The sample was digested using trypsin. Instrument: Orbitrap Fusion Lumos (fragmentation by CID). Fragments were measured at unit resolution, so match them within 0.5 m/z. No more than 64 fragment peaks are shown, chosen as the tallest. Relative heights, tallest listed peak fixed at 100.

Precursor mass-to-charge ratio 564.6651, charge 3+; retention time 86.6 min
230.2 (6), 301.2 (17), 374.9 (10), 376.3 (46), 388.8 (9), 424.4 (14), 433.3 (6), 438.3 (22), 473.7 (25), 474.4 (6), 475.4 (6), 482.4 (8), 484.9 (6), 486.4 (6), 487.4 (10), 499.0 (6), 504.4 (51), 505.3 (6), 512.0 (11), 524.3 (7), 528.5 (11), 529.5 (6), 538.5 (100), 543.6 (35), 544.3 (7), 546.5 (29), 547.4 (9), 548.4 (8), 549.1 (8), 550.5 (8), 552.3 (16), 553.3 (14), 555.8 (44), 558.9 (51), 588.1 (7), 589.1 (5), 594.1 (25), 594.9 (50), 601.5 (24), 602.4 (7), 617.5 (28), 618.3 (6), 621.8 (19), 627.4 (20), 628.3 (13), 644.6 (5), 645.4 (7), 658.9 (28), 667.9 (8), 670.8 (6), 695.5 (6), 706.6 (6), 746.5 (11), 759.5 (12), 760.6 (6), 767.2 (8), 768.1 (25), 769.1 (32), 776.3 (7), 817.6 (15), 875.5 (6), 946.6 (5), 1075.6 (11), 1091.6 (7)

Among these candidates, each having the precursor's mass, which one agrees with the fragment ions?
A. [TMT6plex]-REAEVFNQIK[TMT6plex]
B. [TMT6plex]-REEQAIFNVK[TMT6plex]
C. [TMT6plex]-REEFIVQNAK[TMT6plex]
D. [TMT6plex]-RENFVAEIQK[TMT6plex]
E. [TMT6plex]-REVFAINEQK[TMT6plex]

Result: D, [TMT6plex]-RENFVAEIQK[TMT6plex]. b and y ions matched to peaks: 7 for A, 6 for B, 4 for C, 16 for D and 6 for E.

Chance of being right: 0.98
Fragment assignments:
m/z 376.3: y1
m/z 388.8: b4(2+)
m/z 438.3: b5(2+)
m/z 473.7: b6(2+)
m/z 486.4: y2-H2O
m/z 487.4: a2 or y2-NH3
m/z 504.4: y2
m/z 505.3: y2 M+1
m/z 538.5: b7(2+)
m/z 558.9: p-H2O(3+)
m/z 594.9: b8(2+)
m/z 601.5: a3
m/z 617.5: y3
m/z 618.3: y3 M+1
m/z 658.9: b9(2+)
m/z 746.5: y4
m/z 759.5: b4-NH3
m/z 760.6: b4-NH3 M+1
m/z 817.6: y5
m/z 875.5: b5
m/z 946.6: b6
m/z 1075.6: b7